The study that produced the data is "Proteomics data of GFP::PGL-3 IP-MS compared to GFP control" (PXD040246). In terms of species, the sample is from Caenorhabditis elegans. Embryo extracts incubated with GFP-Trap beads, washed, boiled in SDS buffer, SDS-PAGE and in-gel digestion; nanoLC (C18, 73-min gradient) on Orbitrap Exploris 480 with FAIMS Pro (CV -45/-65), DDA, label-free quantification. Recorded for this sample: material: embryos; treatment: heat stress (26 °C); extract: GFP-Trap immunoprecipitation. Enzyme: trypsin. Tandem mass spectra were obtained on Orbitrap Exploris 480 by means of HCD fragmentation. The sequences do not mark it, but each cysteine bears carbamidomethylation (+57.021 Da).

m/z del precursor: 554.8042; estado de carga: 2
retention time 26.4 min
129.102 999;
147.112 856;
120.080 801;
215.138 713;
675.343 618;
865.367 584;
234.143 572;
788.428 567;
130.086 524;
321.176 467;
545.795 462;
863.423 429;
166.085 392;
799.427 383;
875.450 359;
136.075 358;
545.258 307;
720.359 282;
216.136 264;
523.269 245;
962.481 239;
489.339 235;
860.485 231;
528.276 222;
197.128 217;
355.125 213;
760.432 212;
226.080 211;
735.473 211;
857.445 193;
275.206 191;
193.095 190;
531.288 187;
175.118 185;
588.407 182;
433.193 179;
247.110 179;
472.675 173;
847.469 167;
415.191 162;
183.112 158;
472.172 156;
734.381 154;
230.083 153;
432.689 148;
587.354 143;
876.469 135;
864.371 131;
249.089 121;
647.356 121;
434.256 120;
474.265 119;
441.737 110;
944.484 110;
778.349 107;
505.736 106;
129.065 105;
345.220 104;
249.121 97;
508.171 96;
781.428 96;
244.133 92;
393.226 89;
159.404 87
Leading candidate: REELFLSSK [confident, 99%]
PTMs: none
Molecular formula: C49H81N13O16
Error: +1.3 ppm
Intensity explained: 46%
Bond coverage: 6 of 8
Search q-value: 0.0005
Protein match: NADP-dependent oxidoreductase domain-containing protein (CELE_Y39G8B.2, Q9U2J5)
Location: 72-80
Precursor neutral mass: 1107.594 Da
Residues the ladder does not order: R1-E3
Explained peaks: {"Imm-F": 120.080, "y1-H2O": 129.102, "y1-NH3": 130.086, "y1": 147.112, "y2-H2O": 216.136, "y2": 234.143, "y3": 321.176, "b3": 415.191, "y4": 434.256, "b4": 528.276, "prec-H2O^2": 545.795, "b5": 675.343, "a6": 760.432, "b6": 788.428, "b7-H2O": 857.445, "b7": 875.450, "b8-H2O": 944.484, "b8": 962.481}